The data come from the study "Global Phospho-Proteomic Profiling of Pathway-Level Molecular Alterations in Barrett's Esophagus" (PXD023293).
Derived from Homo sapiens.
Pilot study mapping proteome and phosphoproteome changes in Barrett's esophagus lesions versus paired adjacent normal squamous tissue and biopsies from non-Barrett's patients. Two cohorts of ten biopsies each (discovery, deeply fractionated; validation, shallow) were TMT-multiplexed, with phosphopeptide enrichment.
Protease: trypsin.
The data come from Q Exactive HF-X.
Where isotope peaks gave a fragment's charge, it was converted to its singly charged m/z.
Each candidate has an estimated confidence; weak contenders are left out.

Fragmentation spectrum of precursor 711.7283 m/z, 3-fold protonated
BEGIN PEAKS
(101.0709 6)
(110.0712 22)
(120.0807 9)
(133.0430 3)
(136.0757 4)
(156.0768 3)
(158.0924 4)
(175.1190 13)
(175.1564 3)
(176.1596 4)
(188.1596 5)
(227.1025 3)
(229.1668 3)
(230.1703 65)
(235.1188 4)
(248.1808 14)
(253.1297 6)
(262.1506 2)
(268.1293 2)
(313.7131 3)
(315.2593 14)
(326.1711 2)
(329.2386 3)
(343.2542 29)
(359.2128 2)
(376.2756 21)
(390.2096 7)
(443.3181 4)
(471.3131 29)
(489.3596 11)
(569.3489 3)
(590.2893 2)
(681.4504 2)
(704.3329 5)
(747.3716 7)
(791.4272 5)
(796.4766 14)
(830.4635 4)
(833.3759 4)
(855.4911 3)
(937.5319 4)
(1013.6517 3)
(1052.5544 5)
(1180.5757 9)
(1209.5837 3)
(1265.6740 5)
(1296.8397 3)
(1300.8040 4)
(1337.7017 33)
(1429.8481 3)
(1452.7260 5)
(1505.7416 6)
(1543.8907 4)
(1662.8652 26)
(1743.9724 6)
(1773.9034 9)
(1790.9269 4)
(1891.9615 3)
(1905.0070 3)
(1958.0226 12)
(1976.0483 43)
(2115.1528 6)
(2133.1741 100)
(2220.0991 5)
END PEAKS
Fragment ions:
101.07 immonium Q
120.08 immonium F
158.09 y1-NH3
175.12 y1
230.17 intact tag
262.15 y2
315.26 a1
326.17 internal-PLD
343.25 b1
390.21 y3
443.32 a2
471.31 b2
590.29 y5
681.45 b4
704.33 y6
796.48 b5
833.38 y7
1300.80 b7
1337.70 y9
1429.85 b8
1452.73 y10
1543.89 b9
1662.87 y12
1743.97 b11
1773.90 y13-NH3
1790.93 y13
2133.17 precursor
Putative peptide: (+229.16)-LQPLDFK(+229.16)ENAEQSR
ID confidence: 0.99
PTMs: a TMT 6/10/11-plex tag on the N-terminus and a TMT 6/10/11-plex tag on K7
Calculated mass: 2132.1632 Da
Error: -0.0 ppm
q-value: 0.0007
Observed mass: 2132.163 Da
Residues whose order the peaks leave open: P3-L4, F6-K7, A10-E11